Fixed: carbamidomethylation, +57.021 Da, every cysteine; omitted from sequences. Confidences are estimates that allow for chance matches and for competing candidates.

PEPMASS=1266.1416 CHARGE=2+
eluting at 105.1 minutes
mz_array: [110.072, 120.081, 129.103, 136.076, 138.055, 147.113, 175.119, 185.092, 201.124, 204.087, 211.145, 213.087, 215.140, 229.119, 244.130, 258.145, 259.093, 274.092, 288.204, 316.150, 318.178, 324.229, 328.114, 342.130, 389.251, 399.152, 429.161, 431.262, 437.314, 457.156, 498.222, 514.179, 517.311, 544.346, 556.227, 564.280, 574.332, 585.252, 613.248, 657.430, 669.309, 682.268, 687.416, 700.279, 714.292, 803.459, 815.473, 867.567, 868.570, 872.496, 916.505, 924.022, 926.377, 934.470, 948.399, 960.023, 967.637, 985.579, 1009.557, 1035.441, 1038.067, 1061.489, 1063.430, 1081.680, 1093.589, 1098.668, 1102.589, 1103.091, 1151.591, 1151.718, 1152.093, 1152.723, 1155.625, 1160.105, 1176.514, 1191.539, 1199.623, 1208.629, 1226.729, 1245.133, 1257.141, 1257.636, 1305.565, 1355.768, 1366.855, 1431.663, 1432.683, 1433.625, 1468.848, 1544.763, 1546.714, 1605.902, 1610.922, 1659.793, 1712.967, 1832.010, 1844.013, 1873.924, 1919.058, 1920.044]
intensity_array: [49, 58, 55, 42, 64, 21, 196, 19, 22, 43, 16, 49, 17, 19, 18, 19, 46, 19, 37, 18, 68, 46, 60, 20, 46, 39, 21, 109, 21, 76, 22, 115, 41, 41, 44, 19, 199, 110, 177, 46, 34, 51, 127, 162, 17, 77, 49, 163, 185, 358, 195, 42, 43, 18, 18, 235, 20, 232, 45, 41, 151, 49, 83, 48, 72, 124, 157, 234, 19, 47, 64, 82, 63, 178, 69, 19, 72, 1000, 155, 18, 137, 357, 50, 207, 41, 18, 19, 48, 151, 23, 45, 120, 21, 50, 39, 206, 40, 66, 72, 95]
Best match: DPDEGVSPEHLEQLLGQLGQTLR
Match probability: 0.99
PTMs: none | Mass error: +0.9 ppm | Share of listed intensity explained: 76% | Backbone bonds with an ion: 21 of 22 | Taxon: Homo sapiens | Order taken from the database: P8-E9
Identified fragments: 1208.629 (y22++), 872.496 (y8), 1257.636 (p-NH3++), 960.023 (y17++), 1103.091 (y20++ isotope), 985.579 (y9), 1355.768 (y12), 1832.010 (y16), 574.332 (y5), 175.119 (y1), 916.505 (y16++), 1160.105 (y21++), 613.248 (b6), 700.279 (b7), 1102.589 (y20++), 1226.729 (y11), 1468.848 (y13), 1038.067 (y19++), 1257.141 (p-H2O++), 687.416 (y6), 1098.668 (y10), 1605.902 (y14), 514.179 (b5), 585.252 (a6), 1063.430 (b10), 803.459 (y14++), 457.156 (b4), 1093.589 (y20-H2O++), 1199.623 (y22-H2O++), 1919.058 (y17), 1176.514 (b11), 328.114 (b3), 682.268 (b7-H2O), 1659.793 (b15), 1305.565 (b12), 110.072 (immonium H), 213.087 (b2), 815.473 (y7), 1433.625 (b13), 389.251 (y3), 1009.557 (y18++), 1546.714 (b14), 926.377 (b9), 1035.441 (a10), 517.311 (y4), 399.152 (int. PDEG), 288.204 (y2), 498.222 (int. PDEGV), 429.161 (a4), 342.130 (int. PDE), 1151.591 (y21-NH3++), 185.092 (a2), 244.130 (int. GVS), 215.140 (int. TL)

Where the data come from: The origin of the sample is Homo sapiens. Experimental condition: material: bladder tissue; method: LC-MS/MS, Q Exactive HF. For digestion, trypsin was used. The technique used to fragment the peptides was HCD.